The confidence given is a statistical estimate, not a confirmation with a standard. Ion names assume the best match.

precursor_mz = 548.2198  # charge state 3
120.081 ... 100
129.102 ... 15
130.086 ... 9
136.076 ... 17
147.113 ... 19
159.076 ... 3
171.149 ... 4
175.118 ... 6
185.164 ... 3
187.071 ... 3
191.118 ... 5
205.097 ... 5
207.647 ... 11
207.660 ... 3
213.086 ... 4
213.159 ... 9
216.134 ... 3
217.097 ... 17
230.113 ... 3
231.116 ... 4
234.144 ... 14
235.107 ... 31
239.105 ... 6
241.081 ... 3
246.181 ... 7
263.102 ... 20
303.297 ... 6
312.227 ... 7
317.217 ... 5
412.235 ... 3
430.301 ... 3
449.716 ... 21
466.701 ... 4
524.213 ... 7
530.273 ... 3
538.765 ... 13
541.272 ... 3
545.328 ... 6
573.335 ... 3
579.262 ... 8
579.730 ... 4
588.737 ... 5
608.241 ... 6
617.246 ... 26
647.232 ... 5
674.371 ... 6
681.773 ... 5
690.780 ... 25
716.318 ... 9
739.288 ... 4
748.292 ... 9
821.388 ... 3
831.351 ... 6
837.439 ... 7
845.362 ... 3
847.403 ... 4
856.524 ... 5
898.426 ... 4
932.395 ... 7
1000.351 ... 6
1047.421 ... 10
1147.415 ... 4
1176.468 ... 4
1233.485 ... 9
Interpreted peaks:
* 147.113 = y1
* 234.144 = y2
* 579.262 = y5
* 716.318 = y6
* 845.362 = y7
* 932.395 = y8
* 466.701 = y8^2
* 1047.421 = y9
* 524.213 = y9^2
* 1176.468 = y10
* 588.737 = y10^2
* 1233.485 = y11
* 617.246 = y11^2
* 690.780 = y12^2
* 748.292 = y13^2
* 263.102 = b2
* 129.102 = y1-18
* 130.086 = y1-17
* 216.134 = y2-18
* 579.730 = y10-18^2
* 608.241 = y11-18^2
* 681.773 = y12-18^2
* 739.288 = y13-18^2
* 235.107 = a2
* 159.076 = int(GE-28)
* 187.071 = int(GE)
* 205.097 = int(FG)
* 120.081 = imm(F)
Top candidate: FDFGEDSEHSEESK
Match confidence: firm, 99%
Mods: none; Chemical formula: C69H95N17O30; Monoisotopic mass: 1641.6431 Da; Mass error: -3.3 ppm; Explained intensity: 62%; Stretches of unproven order: S10-E12

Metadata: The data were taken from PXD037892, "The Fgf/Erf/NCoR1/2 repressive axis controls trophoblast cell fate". The material is from Mus musculus. Sample details: strain: TSGFP trophoblast stem cell line; material: trophoblast stem cells; genotype: Tbl1x-3xFlag overexpression; treatment: PD0325901; dose: 3 µM; extract: anti-FLAG co-immunoprecipitation of nuclear extract, on-bead digest; method: Q Exactive HF. Digestion was done with trypsin. The method of fragmentation was HCD.